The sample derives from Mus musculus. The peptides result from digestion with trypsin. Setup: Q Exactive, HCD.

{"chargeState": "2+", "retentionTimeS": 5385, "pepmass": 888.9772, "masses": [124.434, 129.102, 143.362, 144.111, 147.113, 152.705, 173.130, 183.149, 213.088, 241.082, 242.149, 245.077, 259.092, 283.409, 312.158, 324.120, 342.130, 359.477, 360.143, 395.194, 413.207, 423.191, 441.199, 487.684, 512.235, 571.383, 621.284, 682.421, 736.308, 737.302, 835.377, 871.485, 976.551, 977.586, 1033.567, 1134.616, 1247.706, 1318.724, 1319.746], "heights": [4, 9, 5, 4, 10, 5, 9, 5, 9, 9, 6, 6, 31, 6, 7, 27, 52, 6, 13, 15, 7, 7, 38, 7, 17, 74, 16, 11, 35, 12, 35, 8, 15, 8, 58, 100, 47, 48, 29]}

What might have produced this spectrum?
1. EETVALTGYNQPITLK	0.99

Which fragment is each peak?
129.102: y1-H2O, 147.113: y1, 241.082: b2-H2O, 259.092: b2, 342.130: b3-H2O, 360.143: b3, 441.199: b4-H2O, 512.235: b5-H2O, 571.383: y5, 682.421: y6-NH3, 976.551: y8, 1033.567: y9, 1134.616: y10, 1247.706: y11, 1318.724: y12